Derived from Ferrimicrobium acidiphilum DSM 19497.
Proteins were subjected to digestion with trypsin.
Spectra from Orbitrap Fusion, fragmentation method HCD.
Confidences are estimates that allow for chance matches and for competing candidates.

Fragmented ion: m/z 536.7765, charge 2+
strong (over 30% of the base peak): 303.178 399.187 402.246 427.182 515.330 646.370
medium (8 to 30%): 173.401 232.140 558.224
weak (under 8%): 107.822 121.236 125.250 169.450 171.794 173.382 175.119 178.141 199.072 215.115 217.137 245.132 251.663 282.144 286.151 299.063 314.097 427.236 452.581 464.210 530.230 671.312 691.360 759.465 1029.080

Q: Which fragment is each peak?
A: y1 +R (175.119) | y2 +G (232.140) | y3 +A (303.178) | y4 +V (402.246) | y5 +I (515.330) | y6 +M (646.370) | b2 +[Gln->pyro-Glu]-QS (199.072) | b3 +D (314.097) | b4 +L (427.182) | b5 +M (558.224) | b6 +I (671.312) | y2-NH3 (215.115) | y3-NH3 (286.151) | a4 (399.187) | a5 (530.230) | internal LM-CO (217.137) | internal LM (245.132)

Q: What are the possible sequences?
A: [Gln->pyro-Glu]-QSDLMIVAGR
P(correct): 0.99
Also possible: -

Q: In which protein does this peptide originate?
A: NADH-quinone oxidoreductase subunit B (nqo6, A0A0D8FYQ3), residues 65 to 74.

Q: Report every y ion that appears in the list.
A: y1, y2, y3, y4, y5 and y6.

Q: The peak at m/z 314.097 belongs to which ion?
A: The signal at m/z 314.097 corresponds to b3, namely the first 3 residues (QSD), charge 1+.

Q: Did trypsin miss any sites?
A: Missed cleavages: none.